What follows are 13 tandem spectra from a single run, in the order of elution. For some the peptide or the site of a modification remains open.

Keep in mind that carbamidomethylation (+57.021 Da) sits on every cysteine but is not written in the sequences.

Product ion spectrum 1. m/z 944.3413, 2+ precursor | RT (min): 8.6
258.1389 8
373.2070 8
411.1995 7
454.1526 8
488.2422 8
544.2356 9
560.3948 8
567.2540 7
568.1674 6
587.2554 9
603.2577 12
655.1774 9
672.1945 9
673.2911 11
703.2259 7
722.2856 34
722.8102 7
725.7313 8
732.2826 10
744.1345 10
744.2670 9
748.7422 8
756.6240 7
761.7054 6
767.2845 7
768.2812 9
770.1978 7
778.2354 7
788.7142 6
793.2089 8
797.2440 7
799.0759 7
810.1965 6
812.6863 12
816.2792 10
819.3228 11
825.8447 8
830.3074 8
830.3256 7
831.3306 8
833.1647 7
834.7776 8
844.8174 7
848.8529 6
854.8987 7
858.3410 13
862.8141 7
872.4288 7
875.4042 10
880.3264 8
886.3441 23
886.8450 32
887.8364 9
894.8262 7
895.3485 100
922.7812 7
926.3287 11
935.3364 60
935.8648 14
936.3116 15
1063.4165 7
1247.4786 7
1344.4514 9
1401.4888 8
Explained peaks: 373.2070: y3 | 488.2422: y4 | 603.2577: y5 | 1344.4514: y12 | 544.2356: b5 | 858.3410: y8-H3PO4 | 411.1995: b4-H2O | 895.3485: precursor-H3PO4(2+) | 935.3364: precursor-H2O(2+)
Likeliest peptide: EKGNDSDGEGES(+79.97)DDPEK
Estimated probability: 0.45
Alternatives: EKGNDS(+79.97)DGEGESDDPEK, probability 0.15

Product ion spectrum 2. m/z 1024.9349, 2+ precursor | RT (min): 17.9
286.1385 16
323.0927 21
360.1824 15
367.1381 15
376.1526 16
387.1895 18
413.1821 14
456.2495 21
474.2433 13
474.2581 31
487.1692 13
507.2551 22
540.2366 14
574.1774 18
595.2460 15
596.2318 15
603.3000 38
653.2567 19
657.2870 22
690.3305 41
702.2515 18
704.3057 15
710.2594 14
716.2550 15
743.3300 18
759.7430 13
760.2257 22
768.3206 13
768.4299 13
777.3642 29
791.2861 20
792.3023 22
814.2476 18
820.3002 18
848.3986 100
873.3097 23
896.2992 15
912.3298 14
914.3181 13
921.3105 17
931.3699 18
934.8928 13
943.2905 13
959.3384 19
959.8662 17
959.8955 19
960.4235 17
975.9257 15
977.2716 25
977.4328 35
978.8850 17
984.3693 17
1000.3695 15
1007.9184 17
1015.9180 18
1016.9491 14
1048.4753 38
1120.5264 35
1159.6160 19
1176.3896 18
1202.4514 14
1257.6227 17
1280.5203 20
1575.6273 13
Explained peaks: 474.2581: y4 | 603.3000: y5 | 690.3305: y6 | 777.3642: y7 | 848.3986: y8 | 977.4328: y9 | 1048.4753: y10 | 1575.6273: b16 | 360.1824: y3-NH3 | 456.2495: y4-H2O | 960.4235: y9-NH3 | 959.8662: y19-NH3(2+) | 912.3298: b9-H2O | 984.3693: b10-NH3 | 1015.9180: precursor-H2O(2+)
Likeliest peptide: LQDGGDNDDAAEASSEPTEK
Estimated probability: 0.90
Calculated mass: 2047.8454 Da
Intensity explained: 34%
Backbone bonds with an ion: 7 of 19
Source protein: Protein phosphatase Slingshot homolog 3 (SSH3, Q8TE77)

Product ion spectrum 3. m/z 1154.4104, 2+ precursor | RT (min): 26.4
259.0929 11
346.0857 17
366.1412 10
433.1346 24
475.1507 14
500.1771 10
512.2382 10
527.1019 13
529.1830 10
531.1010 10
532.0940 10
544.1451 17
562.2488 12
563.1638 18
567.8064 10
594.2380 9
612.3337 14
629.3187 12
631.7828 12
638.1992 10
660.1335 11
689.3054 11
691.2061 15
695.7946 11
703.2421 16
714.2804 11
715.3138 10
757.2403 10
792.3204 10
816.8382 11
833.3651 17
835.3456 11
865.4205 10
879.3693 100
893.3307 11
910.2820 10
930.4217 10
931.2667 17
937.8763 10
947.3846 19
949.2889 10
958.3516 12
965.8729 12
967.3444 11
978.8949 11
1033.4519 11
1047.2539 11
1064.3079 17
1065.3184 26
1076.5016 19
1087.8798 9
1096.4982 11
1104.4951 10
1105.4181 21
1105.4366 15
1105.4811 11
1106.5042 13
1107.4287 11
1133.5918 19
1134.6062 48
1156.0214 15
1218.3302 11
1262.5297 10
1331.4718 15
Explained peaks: 660.1335: y5 | 1047.2539: y8 | 879.3693: b7 | 695.7946: b12(2+) | 1087.8798: b18(2+) | 691.2061: y6-H3PO4 | 949.2889: y8-H3PO4 | 1064.3079: y9-H3PO4 | 1331.4718: y12-H3PO4 | 967.3444: y17-H3PO4(2+) | 937.8763: b16-H2O(2+) | 1105.4181: precursor-H3PO4(2+)
Likeliest peptide: FEEESKEPVADEEEEDS(+79.97)DD
Estimated probability: 0.90
Calculated mass: 2306.8111 Da
Intensity explained: 26%
Backbone bonds with an ion: 5 of 18
Source protein: Methylosome subunit pICln (CLNS1A, P54105)

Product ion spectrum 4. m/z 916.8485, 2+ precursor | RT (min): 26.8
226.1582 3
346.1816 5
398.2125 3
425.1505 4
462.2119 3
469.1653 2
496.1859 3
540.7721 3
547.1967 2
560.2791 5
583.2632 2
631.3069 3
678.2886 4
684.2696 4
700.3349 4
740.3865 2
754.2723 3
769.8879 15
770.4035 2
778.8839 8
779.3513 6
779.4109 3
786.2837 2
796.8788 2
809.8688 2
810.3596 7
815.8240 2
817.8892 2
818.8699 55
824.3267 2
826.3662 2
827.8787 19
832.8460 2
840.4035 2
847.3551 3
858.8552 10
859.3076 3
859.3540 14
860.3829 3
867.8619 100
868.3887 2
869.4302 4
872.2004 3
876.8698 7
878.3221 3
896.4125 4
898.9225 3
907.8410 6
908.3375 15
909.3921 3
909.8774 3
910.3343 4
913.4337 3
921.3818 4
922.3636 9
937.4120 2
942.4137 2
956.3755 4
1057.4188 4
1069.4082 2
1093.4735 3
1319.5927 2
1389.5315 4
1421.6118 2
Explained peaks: 346.1816: y3 | 560.2791: y5 | 956.3755: y9 | 1057.4188: y10 | 425.1505: b3 | 496.1859: b4 | 700.3349: y7-H3PO4 | 824.3267: y15-H2O(2+) | 398.2125: b4-H3PO4 | 678.2886: b6-H3PO4 | 779.3513: b7-H3PO4 | 859.3076: b7-H2O | 937.4120: b9-H3PO4 | 1389.5315: b13-H3PO4 | 867.8619: precursor-H3PO4(2+) | 907.8410: precursor-H2O(2+) | 908.3375: precursor-NH3(2+) | 469.1653: internal-S(+79.97)LTS
Likeliest peptide: S(+79.97)RTAS(+79.97)LTSAAS(+79.97)VDGNR
Estimated probability: 0.80
Alternatives: SRT(+79.97)AS(+79.97)LTSAAS(+79.97)VDGNR, probability 0.05
Source protein: Protein NDRG2 (NDRG2, Q9UN36)

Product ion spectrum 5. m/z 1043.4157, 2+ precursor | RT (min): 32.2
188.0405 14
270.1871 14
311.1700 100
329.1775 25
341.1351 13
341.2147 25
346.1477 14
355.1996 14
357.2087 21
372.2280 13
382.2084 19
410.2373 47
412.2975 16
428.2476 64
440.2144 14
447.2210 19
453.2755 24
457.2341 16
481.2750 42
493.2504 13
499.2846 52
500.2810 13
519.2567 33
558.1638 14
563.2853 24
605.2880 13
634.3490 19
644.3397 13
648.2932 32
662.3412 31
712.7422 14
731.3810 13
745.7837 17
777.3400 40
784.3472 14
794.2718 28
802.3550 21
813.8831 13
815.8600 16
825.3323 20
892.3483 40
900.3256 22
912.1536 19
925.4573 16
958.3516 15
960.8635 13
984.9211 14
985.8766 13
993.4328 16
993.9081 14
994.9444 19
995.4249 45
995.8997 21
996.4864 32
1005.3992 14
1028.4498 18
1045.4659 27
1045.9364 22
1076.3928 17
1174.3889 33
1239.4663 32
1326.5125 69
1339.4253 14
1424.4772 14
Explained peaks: 519.2567: y4 | 648.2932: y5 | 777.3400: y6 | 892.3483: y7 | 1174.3889: y9 | 1424.4772: y11 | 712.7422: y11(2+) | 794.2718: y12(2+) | 958.3516: y16(2+) | 341.2147: b4 | 428.2476: b5 | 499.2846: b6 | 662.3412: b7 | 1076.3928: y9-H3PO4 | 1239.4663: y10-H3PO4 | 1326.5125: y11-H3PO4 | 900.3256: y15-NH3(2+) | 410.2373: b5-H2O | 481.2750: b6-H2O | 644.3397: b7-H2O | 731.3810: b8-H2O | 634.3490: a7 | 329.1775: internal-AVAS
Likeliest peptide: VAVASAYSYS(+79.97)DDEEETNR
Estimated probability: 0.98
Calculated mass: 2084.8212 Da
Intensity explained: 47%
Backbone bonds with an ion: 10 of 17
Source protein: DENN domain-containing protein 4C (DENND4C, Q5VZ89)

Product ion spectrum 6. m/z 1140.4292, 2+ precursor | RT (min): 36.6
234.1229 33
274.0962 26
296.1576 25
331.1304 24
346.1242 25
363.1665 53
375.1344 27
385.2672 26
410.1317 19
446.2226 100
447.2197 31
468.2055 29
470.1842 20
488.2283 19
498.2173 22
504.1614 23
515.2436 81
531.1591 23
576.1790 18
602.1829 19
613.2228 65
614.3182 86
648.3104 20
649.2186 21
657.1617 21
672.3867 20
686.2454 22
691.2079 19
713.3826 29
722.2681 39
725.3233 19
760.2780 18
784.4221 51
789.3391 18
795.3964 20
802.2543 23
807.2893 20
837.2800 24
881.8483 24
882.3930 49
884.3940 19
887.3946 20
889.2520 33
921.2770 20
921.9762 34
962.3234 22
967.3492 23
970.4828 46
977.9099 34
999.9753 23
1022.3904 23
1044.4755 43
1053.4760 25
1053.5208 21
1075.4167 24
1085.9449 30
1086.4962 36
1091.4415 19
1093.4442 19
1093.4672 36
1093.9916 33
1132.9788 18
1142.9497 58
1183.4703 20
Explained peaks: 446.2226: y4 | 613.2228: y5 | 882.3930: y8 | 1183.4703: y11 | 363.1665: b3 | 722.2681: b6 | 837.2800: b7 | 515.2436: y5-H3PO4 | 614.3182: y6-H3PO4 | 713.3826: y7-H3PO4 | 784.4221: y8-H3PO4 | 970.4828: y10-H3PO4 | 234.1229: a2 | 1091.4415: precursor-H3PO4(2+) | 346.1242: internal-TDE
Likeliest peptide: FNTDEDDMEDGEAVVS(+79.97)PSDK
Estimated probability: 0.99
Calculated mass: 2278.8461 Da
Intensity explained: 37%
Backbone bonds with an ion: 7 of 19
Source protein: Serine/threonine-protein phosphatase 4 regulatory subunit 3A (PPP4R3A, Q6IN85)

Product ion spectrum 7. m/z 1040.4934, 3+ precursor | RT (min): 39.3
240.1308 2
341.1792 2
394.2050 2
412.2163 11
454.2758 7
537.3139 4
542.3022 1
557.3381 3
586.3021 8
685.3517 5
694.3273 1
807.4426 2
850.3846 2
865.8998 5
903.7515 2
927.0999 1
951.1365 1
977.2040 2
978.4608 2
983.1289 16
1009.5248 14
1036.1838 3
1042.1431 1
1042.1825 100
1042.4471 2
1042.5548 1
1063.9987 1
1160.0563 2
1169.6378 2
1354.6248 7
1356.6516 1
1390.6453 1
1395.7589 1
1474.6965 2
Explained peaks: 850.3846: y15(2+) | 1354.6248: y27(2+) | 983.1289: y30(3+) | 341.1792: b4 | 412.2163: b5 | 394.2050: b5-H2O
Likeliest peptide: TAPAAPAEDAVAAAAAAPSEPSEPSRPS(+79.97)PQPK
Estimated probability: 0.45
Alternatives: TAPAAPAEDAVAAAAAAPSEPSEPS(+79.97)RPSPQPK, probability 0.05; TAPAAPAEDAVAAAAAAPSEPS(+79.97)EPSRPSPQPK, probability 0.05

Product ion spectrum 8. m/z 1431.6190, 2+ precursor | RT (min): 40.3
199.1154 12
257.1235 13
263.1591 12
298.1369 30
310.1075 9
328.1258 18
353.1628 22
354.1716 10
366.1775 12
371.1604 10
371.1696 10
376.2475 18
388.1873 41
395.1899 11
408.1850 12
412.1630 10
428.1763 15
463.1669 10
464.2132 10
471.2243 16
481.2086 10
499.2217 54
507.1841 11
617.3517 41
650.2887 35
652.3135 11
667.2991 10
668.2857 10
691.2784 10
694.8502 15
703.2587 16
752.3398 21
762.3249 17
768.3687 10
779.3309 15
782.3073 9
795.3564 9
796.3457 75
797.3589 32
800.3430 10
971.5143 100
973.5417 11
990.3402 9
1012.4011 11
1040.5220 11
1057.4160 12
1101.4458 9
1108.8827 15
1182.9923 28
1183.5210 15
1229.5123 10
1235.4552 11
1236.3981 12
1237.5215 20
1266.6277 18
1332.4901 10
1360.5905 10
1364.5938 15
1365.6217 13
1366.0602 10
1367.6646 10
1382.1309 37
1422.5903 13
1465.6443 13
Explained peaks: 617.3517: y5 | 971.5143: y8 | 1364.5938: y11 | 1465.6443: y12 | 257.1235: b3 | 371.1696: b4 | 499.2217: b5 | 667.2991: b7 | 796.3457: b8 | 1237.5215: b13 | 1040.5220: y9-H3PO4 | 1266.6277: y11-H3PO4 | 1367.6646: y12-H3PO4 | 353.1628: b4-H2O | 481.2086: b5-H2O | 650.2887: b7-NH3 | 779.3309: b8-NH3 | 471.2243: a5 | 1422.5903: precursor-H2O(2+) | 298.1369: internal-PAE | 395.1899: internal-PAEP
Likeliest peptide: AGQNQPAEPDASACTPES(+79.97)PQEELLSR
Estimated probability: 0.90
Calculated mass: 2861.2175 Da
Intensity explained: 47%
Backbone bonds with an ion: 10 of 25
Source protein: Junctional cadherin 5-associated protein (JCAD, Q9P266)

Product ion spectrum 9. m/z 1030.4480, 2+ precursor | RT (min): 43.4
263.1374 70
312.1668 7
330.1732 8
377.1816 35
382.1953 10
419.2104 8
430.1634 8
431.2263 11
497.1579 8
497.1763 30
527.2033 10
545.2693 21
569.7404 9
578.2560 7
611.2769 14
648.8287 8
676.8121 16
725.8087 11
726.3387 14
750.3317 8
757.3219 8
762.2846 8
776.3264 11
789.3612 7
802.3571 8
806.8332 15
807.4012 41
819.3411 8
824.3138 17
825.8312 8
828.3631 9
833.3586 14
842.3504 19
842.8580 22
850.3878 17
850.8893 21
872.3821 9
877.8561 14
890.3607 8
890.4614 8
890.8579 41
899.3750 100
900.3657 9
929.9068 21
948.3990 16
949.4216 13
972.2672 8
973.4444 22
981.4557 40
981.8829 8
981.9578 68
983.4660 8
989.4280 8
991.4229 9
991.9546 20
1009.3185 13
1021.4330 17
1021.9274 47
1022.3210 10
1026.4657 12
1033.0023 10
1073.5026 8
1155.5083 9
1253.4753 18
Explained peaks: 263.1374: y2 | 377.1816: y3 | 611.2769: y5 | 807.4012: y7 | 1073.5026: y9 | 929.9068: y15(2+) | 330.1732: b3 | 497.1763: b4 | 824.3138: b7 | 1253.4753: b10 | 806.8332: b13(2+) | 842.3504: b14(2+) | 899.3750: b15(2+) | 312.1668: b3-H2O | 726.3387: b7-H3PO4 | 1026.4657: b9-H3PO4 | 1155.5083: b10-H3PO4 | 578.2560: b10-H3PO4(2+) | 833.3586: b14-H2O(2+) | 850.3878: b15-H3PO4(2+) | 890.3607: b15-H2O(2+) | 890.8579: b15-NH3(2+) | 981.4557: precursor-H3PO4(2+) | 1021.4330: precursor-H2O(2+) | 1021.9274: precursor-NH3(2+) | 431.2263: internal-PVYA | 545.2693: internal-PVYAN | 842.8580: b14(2+) isotope | 850.8893: b15-H3PO4(2+) isotope | 981.9578: precursor-H3PO4(2+) isotope
Likeliest peptide: NSKS(+79.97)PTEYHEPVYANPF
Estimated probability: 0.98
Calculated mass: 2058.8724 Da
Intensity explained: 69%
Backbone bonds with an ion: 10 of 16
Source protein: Palmdelphin (PALMD, Q9NP74)

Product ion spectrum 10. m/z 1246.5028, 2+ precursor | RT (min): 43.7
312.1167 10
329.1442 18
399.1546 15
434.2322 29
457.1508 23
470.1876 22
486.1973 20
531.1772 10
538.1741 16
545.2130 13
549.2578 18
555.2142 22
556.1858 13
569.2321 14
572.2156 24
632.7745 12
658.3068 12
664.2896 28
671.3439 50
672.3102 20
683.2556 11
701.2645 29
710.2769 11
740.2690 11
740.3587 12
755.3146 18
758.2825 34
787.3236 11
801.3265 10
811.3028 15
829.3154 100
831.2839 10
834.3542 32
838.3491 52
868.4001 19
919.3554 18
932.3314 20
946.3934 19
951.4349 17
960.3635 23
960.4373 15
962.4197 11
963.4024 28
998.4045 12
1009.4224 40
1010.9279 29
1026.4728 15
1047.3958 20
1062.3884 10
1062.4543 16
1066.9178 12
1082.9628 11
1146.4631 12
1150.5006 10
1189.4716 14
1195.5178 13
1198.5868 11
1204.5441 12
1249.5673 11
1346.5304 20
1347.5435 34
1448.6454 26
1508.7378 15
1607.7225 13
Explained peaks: 434.2322: y4 | 549.2578: y5 | 664.2896: y6 | 831.2839: y7 | 932.3314: y8 | 1346.5304: y12 | 1009.4224: y19(2+) | 1066.9178: y20(2+) | 572.2156: b5 | 701.2645: b6 | 758.2825: b7 | 829.3154: b8 | 960.3635: b9 | 1047.3958: b10 | 1146.4631: b11 | 834.3542: y8-H3PO4 | 963.4024: y9-H3PO4 | 1062.4543: y10-H3PO4 | 960.4373: y19-H3PO4(2+) | 457.1508: b4-H2O | 683.2556: b6-H2O | 740.2690: b7-H2O | 811.3028: b8-H2O | 801.3265: a8 | 486.1973: internal-PEGAM
Likeliest peptide: TEEDPEGAMSVVSVETS(+79.97)DDGTTR
Estimated probability: 0.95
Calculated mass: 2490.9945 Da
Intensity explained: 47%
Backbone bonds with an ion: 14 of 22
Source protein: Catenin delta-1 (CTNND1, O60716)

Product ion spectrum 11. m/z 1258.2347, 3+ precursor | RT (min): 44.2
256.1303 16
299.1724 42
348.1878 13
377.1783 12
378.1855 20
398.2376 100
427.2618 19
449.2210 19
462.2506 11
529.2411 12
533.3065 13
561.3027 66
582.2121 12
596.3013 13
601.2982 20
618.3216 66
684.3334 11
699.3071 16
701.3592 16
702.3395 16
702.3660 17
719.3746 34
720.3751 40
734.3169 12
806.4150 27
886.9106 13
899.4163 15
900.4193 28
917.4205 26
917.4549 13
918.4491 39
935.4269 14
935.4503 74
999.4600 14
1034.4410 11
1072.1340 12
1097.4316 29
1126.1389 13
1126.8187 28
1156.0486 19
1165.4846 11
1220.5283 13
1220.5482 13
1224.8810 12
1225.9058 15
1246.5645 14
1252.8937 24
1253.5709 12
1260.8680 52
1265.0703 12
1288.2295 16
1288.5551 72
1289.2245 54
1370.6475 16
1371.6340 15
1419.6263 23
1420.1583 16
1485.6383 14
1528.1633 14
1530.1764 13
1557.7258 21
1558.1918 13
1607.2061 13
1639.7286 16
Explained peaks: 1097.4316: y9 | 1034.4410: y18(2+) | 1419.6263: y25(2+) | 299.1724: b3 | 398.2376: b4 | 561.3027: b5 | 618.3216: b6 | 719.3746: b7 | 806.4150: b8 | 935.4503: b9 | 999.4600: y9-H3PO4 | 1370.6475: y25-H3PO4(2+) | 1557.7258: y29-H3PO4(2+) | 601.2982: b6-NH3 | 701.3592: b7-H2O | 702.3395: b7-NH3 | 917.4205: b9-H2O | 533.3065: a5
Likeliest peptide: AINVYGTSEPSQESELTTVGEKPEEPKDEVEVS(+79.97)D
Estimated probability: 0.85
Calculated mass: 3771.6776 Da
Intensity explained: 41%
Backbone bonds with an ion: 9 of 33
Source protein: Myosin light chain kinase, smooth muscle (MYLK, Q15746)

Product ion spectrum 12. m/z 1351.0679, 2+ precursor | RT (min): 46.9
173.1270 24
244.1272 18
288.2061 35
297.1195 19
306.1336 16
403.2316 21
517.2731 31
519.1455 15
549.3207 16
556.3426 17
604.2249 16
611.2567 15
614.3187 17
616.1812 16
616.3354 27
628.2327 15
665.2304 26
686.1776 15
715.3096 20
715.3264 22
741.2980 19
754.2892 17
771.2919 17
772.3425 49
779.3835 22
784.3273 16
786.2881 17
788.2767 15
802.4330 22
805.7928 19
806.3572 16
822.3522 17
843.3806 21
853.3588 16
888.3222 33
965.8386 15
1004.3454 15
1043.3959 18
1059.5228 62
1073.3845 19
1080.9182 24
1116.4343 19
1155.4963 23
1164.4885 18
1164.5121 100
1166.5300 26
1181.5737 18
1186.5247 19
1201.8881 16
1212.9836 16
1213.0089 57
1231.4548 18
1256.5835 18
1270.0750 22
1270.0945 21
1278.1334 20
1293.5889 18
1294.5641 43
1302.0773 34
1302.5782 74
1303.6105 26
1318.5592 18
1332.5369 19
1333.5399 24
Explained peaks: 288.2061: y2 | 403.2316: y3 | 517.2731: y4 | 616.3354: y5 | 802.4330: y7 | 1059.5228: y9 | 1164.4885: y22(2+) | 1213.0089: y23(2+) | 772.3425: b7 | 843.3806: b8 | 1332.5369: b13 | 779.3835: b8-CH4SO | 1318.5592: precursor-CH4SO(2+) | 1333.5399: b13 isotope
Likeliest peptide: M(+15.99)KPPAACAGDMADAAS(+79.97)PCSVVNDLR at M+1
Estimated probability: 0.85
Calculated mass: 2699.1213 Da
Intensity explained: 28%
Backbone bonds with an ion: 11 of 24
Source protein: Thimet oligopeptidase (THOP1, P52888)

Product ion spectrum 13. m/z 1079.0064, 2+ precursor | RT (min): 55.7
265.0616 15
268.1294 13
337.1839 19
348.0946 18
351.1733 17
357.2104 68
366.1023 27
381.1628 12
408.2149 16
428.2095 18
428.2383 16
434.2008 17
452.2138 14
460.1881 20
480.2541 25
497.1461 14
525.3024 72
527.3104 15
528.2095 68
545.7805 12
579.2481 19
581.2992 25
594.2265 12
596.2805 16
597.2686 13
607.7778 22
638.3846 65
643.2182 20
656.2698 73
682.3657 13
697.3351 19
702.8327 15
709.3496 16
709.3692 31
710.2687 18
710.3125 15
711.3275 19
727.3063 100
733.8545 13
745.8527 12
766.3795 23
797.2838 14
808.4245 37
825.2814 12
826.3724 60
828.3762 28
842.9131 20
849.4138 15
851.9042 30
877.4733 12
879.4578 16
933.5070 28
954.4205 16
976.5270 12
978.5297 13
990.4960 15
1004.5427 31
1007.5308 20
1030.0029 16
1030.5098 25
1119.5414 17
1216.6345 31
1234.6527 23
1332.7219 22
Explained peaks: 357.2104: y4 | 525.3024: y6 | 638.3846: y7 | 933.5070: y10 | 1004.5427: y11 | 1332.7219: y14 | 265.0616: b2 | 366.1023: b3 | 497.1461: b4 | 825.2814: b7 | 1216.6345: y13-NH3 | 268.1294: b3-H3PO4 | 348.0946: b3-H2O | 528.2095: b5-H3PO4 | 656.2698: b6-H3PO4 | 727.3063: b7-H3PO4 | 826.3724: b8-H3PO4 | 954.4205: b9-H3PO4 | 711.3275: b14-H3PO4(2+) | 851.9042: b17-H3PO4(2+) | 797.2838: a7 | 1030.0029: precursor-H3PO4(2+) | 337.1839: internal-PAPA | 428.2095: internal-EQAV | 1030.5098: precursor-H3PO4(2+) isotope
Likeliest peptide: S(+79.97)PTMEQAVQTASAHLPAPAAV
Estimated probability: 0.98
Calculated mass: 2155.9973 Da
Intensity explained: 56%
Backbone bonds with an ion: 9 of 20
Source protein: Protein LSM14 homolog A (LSM14A, Q8ND56)

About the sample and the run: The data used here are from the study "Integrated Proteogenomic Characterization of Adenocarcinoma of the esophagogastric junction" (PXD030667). Species: Homo sapiens. Proteolysis was carried out with trypsin. The peptides were measured on autoflex.